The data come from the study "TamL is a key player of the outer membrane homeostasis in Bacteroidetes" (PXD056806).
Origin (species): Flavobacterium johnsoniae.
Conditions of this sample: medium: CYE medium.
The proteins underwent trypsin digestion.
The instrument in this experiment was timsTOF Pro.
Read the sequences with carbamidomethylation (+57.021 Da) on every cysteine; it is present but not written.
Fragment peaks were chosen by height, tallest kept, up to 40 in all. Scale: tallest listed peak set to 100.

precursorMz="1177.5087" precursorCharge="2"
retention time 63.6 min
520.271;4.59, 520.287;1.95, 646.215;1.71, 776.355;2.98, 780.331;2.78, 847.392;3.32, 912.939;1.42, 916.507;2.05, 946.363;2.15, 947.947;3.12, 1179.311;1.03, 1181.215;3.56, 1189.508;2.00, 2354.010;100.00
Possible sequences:
- TDENADHYVVEFSPDDPEFK (confidence 0.60)
Fragment annotation: parent 2354.010 | y4 520.271 | y7 847.392 | y16++ 947.947 | b8 946.363